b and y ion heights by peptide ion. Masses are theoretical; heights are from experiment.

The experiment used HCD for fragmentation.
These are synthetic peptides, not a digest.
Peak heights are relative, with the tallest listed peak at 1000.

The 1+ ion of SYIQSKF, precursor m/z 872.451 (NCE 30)
251.103 (1000) b2
381.213 (550) y3
364.187 (510) b3
492.245 (430) b4
294.181 (340) y2
509.272 (290) y4
579.277 (160) b5
622.356 (150) y5

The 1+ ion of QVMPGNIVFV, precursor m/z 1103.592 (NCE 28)
745.424 (1000) y7
876.465 (280) y8
740.376 (260) b7
839.444 (220) b8
513.249 (200) b5
228.134 (110) b2
359.175 (110) b3
627.292 (80) b6
986.513 (80) b9
265.155 (20) y2

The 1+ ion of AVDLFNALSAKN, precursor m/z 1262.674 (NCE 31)
731.372 (1000) b7
286.140 (540) b3
399.224 (510) b4
603.346 (380) y6
717.389 (360) y7
532.309 (350) y5
419.225 (270) y4
546.292 (260) b5
660.335 (230) b6
844.456 (220) b8
864.457 (220) y8
261.156 (210) y2
977.541 (180) y9
332.193 (130) y3
171.113 (70) b2

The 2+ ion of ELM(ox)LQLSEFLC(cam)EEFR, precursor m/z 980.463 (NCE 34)
1216.530 (1000) y9
1329.614 (838) y10
175.119 (529) y1
1457.673 (456) y11
1570.757 (456) y12
390.169 (427) b3
1000.456 (397) y7
322.187 (279) y2
853.387 (279) y6
740.303 (250) y5
1129.498 (235) y8
580.273 (118) y4
451.230 (88) y3
503.253 (74) b4

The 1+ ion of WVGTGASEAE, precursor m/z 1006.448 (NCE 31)
721.300 (1000) y8
286.155 (769) b2
219.098 (738) y2
435.172 (554) y4
572.283 (461) b6
664.278 (431) y7
343.176 (323) b3
563.231 (323) y6
444.224 (261) b4
859.394 (246) b9

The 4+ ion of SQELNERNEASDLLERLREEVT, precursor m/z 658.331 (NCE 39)
805.742 (1000) y20^3
629.362 (906) y10^2
216.098 (706) b2
762.728 (553) y19^3
725.033 (376) y18^3
765.910 (224) y13^2
451.756 (177) y7^2
730.391 (165) y12^2
644.004 (153) y16^3
887.453 (153) y15^2
345.140 (141) b3
120.066 (118) y1
687.019 (94) y17^3
830.431 (82) y14^2
686.875 (71) y11^2
848.428 (71) y21^3
746.404 (59) y6
219.134 (47) y2
633.320 (47) y5
516.278 (35) y8^2
837.753 (35) b21^3
572.820 (24) y9^2
857.411 (24) b7
1077.549 (24) b18^2
382.216 (12) y9^3
486.231 (12) b8^2

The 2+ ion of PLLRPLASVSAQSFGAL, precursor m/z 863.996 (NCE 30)
1105.673 (1000) b11
947.604 (977) b9
660.885 (864) b13^2
1233.731 (864) b12
617.369 (659) b12^2
480.329 (636) b4
517.821 (523) b10^2
1034.636 (523) b10
132.102 (432) y1
761.503 (432) b7
203.139 (409) y2
211.144 (386) b2
798.449 (386) b16^2
407.229 (341) y4
848.535 (318) b8
1320.763 (318) b13
762.930 (273) b15^2
494.261 (250) y5
553.340 (250) b11^2
260.160 (205) y3
690.466 (159) b6
474.305 (136) b9^2
1467.832 (136) b14
324.228 (114) b3
424.771 (114) b8^2
622.320 (114) y6

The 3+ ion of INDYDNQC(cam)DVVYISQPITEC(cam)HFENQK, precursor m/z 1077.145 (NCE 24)
701.825 (1000) y11^2
947.444 (730) y15^2
809.370 (690) y13^2
1402.642 (650) y11
865.912 (450) y14^2
1305.589 (450) y10
343.161 (440) b3
1184.041 (320) y19^2
228.134 (270) b2
996.978 (270) y16^2
1336.547 (220) b11
1362.605 (200) y22^2
621.251 (180) b5
1192.505 (170) y9
1617.733 (170) y13
596.756 (140) y9^2
863.353 (140) b7
1501.650 (140) y24^2
1305.092 (130) y21^2
1104.026 (120) y18^2
1237.479 (120) b10
1444.137 (120) y23^2
1499.611 (110) b12
389.214 (100) y3
506.225 (100) b4
735.294 (100) b6
1091.458 (100) y8
665.325 (90) y5
765.854 (90) y12^2
1046.512 (90) y17^2
962.415 (80) y7
518.257 (70) y4
802.384 (70) y6
1530.701 (50) y12
1612.695 (50) b13
275.171 (40) y2
147.113 (30) y1
1023.384 (30) b8
1138.411 (30) b9
1558.672 (30) y25^2
1730.817 (30) y14
1893.880 (30) y15